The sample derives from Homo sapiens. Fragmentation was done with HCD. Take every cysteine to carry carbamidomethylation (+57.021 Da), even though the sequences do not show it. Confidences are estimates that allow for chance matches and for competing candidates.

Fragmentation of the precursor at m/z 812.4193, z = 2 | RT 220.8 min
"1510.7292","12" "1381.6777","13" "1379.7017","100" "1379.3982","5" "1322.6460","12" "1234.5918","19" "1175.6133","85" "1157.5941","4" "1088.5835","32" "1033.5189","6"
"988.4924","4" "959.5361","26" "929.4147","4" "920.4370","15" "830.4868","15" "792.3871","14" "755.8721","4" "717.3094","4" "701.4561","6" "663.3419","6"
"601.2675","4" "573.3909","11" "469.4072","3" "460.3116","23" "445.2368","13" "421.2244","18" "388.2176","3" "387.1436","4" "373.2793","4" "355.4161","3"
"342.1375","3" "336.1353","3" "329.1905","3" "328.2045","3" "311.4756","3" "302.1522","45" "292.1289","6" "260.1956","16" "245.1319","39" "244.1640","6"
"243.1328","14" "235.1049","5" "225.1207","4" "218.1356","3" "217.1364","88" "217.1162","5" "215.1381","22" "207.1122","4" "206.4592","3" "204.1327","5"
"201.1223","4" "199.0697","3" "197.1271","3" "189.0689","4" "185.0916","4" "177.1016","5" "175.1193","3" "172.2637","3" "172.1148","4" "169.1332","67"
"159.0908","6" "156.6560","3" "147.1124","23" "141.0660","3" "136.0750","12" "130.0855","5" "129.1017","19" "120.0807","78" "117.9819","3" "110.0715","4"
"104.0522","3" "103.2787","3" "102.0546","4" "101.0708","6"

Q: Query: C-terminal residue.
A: Lysine, K.

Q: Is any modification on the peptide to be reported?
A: No, none.

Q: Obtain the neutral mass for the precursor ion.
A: Result 1622.824 Da; calc: (m/z − 1.00728) × 2.

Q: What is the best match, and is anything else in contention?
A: IMGFSEEEQLSILK
Probability correct: 0.99
Not ruled out: none

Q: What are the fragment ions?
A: 101.0708 [imm(Q)], 102.0546 [imm(E)], 104.0522 [imm(M)], 120.0807 [imm(F)], 129.1017 [y1-H2O], 130.0855 [y1-NH3], 147.1124 [y1], 189.0689 [int MG], 201.1223 [int LS], 207.1122 [int FS-CO], 217.1364 [a2], 235.1049 [int FS], 245.1319 [b2], 260.1956 [y2], 292.1289 [int GFS], 302.1522 [b3], 336.1353 [int MGF], 373.2793 [y3], 460.3116 [y4], 573.3909 [y5], 701.4561 [y6], 755.8721 [y13++], 830.4868 [y7], 959.5361 [y8], 1088.5835 [y9], 1157.5941 [y10-H2O], 1175.6133 [y10], 1379.7017 [y12], 1510.7292 [y13]

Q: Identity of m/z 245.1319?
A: m/z 245.1319 is identified as b2, representing the first 2 residues (IM), charge 1+.